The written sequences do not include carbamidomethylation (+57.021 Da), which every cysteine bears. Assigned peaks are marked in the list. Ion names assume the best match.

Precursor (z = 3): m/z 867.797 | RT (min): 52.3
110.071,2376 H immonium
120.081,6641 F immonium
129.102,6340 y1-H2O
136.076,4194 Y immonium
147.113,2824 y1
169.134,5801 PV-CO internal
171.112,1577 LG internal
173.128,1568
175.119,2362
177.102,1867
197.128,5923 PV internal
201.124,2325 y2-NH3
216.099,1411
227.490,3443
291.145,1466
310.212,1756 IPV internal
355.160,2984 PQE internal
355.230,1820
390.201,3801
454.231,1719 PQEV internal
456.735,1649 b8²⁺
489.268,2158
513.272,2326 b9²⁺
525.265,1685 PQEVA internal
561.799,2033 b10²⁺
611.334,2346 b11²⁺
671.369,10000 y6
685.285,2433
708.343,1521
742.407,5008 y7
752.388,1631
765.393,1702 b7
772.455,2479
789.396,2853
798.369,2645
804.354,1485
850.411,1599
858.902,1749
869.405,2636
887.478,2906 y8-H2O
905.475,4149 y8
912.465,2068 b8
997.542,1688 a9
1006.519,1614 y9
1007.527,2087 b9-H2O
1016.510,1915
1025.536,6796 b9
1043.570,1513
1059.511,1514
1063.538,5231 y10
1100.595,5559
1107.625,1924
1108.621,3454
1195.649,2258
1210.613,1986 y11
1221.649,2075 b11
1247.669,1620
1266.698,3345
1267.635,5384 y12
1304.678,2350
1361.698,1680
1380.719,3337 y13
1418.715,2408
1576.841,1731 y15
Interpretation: VKLN[Deamidated]DGHFIPVLGFGTYAPQEVAK
Posterior probability: 0.85
Competing matches: something unlisted (0.15)
Explained intensity: 61%
Bonds covered: 13 of 23
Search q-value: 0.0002
Precursor neutral mass: 2600.369 Da

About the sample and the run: Source organism: Bos taurus. Recorded for this sample: strain: Holstein; material: rumen epithelium. Protein cleavage by trypsin. Measured on Q Exactive HF (HCD).